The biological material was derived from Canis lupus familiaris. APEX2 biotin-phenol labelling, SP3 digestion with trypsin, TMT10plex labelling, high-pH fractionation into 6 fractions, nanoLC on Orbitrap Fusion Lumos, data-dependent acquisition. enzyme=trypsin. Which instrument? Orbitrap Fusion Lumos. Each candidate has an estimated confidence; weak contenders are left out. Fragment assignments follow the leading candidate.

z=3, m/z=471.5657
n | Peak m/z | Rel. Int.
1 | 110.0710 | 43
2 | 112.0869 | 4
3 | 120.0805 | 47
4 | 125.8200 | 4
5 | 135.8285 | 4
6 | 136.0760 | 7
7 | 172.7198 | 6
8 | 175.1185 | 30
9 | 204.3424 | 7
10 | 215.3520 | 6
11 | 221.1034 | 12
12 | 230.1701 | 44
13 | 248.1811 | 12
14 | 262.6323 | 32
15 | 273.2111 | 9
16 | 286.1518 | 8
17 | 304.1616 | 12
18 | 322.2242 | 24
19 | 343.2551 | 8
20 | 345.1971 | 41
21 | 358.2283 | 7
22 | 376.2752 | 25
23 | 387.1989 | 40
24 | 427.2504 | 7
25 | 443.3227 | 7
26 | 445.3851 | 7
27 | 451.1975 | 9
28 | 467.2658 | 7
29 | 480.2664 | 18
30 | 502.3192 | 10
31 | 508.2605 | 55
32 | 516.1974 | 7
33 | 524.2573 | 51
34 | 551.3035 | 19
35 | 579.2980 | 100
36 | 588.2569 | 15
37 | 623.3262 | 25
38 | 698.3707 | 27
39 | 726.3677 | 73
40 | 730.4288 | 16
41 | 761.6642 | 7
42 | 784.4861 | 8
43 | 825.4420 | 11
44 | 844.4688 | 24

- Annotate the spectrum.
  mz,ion
175.1185,y(1)+
304.1616,y(2)+
451.1975,y(3)+
588.2569,y(4)+
345.1971,b(1)+
508.2605,b(2)+
579.2980,b(3)+
726.3677,b(4)+
825.4420,b(5)+
286.1518,y(2)-H2O+
387.1989,y(3)-CH4SO+
524.2573,y(4)-CH4SO+
623.3262,y(5)-CH4SO+
480.2664,a(2)+
551.3035,a(3)+
698.3707,a(4)+
110.0710,immonium H
112.0869,immonium R-NH3
120.0805,immonium F
136.0760,immonium Y
230.1701,whole tag

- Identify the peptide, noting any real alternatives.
  [TMT6plex]-DYAFVHM[Oxidation]ER
Reliability: 0.99

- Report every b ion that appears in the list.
  b1, b2, b3, b4 and b5.

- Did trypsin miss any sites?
  Zero.

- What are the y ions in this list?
  y1, y2, y3 and y4.